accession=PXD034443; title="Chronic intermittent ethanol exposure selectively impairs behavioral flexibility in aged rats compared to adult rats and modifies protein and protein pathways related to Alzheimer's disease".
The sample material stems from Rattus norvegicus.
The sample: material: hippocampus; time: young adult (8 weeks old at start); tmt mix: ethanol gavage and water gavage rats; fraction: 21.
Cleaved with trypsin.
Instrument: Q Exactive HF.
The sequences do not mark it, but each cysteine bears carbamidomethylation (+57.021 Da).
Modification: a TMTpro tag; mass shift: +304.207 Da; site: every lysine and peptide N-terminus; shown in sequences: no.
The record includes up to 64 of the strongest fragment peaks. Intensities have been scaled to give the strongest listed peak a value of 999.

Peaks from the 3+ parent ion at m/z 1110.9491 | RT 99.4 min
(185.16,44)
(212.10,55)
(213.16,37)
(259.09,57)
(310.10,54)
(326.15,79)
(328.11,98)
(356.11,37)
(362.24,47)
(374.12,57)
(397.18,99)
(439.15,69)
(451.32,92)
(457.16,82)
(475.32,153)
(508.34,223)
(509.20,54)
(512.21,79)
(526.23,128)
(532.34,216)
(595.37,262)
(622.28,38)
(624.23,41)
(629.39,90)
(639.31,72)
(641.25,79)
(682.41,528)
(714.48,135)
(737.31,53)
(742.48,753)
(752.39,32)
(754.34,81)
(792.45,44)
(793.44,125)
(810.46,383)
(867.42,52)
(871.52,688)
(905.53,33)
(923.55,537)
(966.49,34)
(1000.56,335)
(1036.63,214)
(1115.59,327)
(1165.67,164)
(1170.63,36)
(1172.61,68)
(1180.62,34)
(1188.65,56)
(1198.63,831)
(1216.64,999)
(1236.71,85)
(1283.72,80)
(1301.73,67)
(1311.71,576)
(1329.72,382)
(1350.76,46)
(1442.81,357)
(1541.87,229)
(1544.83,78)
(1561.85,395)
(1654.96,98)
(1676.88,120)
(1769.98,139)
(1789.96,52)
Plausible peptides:
#1 GLGPIEEDTILVIDPNNAEILQSSGK	99%
Mods: only the fixed ones; Calculated monoisotopic mass: 3329.8215 Da; Backbone bonds with an ion: 24 of 25; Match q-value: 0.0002; Protein: Peptidylglycine alpha-amidating monooxygenase (Pam, P14925); Position in protein: 553-578; Measured neutral mass: 3329.825 Da; Residues whose order the peaks leave open: P15-N16
Assignments:
(185.16,44) <internal-LV-CO>
(212.10,55) <internal-PN>
(213.16,37) <internal-LV>
(259.09,57) <internal-EE>
(310.10,54) <?>
(326.15,79) <internal-PNN>
(328.11,98) <?>
(356.11,37) <internal-EED-H2O>
(362.24,47) <b1+>
(374.12,57) <internal-EED>
(397.18,99) <internal-PNNA>
(439.15,69) <?>
(451.32,92) <y1+>
(457.16,82) <?>
(475.32,153) <b2+>
(508.34,223) <y2+>
(509.20,54) <?>
(512.21,79) <?>
(526.23,128) <internal-PNNAE>
(532.34,216) <b3+>
(595.37,262) <y3+>
(622.28,38) <?>
(624.23,41) <?>
(629.39,90) <b4+>
(639.31,72) <internal-PNNAEI>
(641.25,79) <?>
(682.41,528) <y4+>
(714.48,135) <a5+>
(737.31,53) <?>
(742.48,753) <b5+>
(752.39,32) <?>
(754.34,81) <?>
(792.45,44) <y5-H2O+>
(793.44,125) <y5-NH3+>
(810.46,383) <y5+>
(867.42,52) <?>
(871.52,688) <b6+>
(905.53,33) <y6-H2O+>
(923.55,537) <y6+>
(966.49,34) <?>
(1000.56,335) <b7+>
(1036.63,214) <y7+>
(1115.59,327) <b8+>
(1165.67,164) <y8+>
(1170.63,36) <?>
(1172.61,68) <?>
(1180.62,34) <?>
(1188.65,56) <a9+>
(1198.63,831) <b9-H2O+>
(1216.64,999) <b9+>
(1236.71,85) <y9+>
(1283.72,80) <?>
(1301.73,67) <a10+>
(1311.71,576) <b10-H2O+>
(1329.72,382) <b10+>
(1350.76,46) <y10+>
(1442.81,357) <b11+>
(1541.87,229) <b12+>
(1544.83,78) <y12-NH3+>
(1561.85,395) <y12+>
(1654.96,98) <b13+>
(1676.88,120) <y13+>
(1769.98,139) <b14+>
(1789.96,52) <y14+>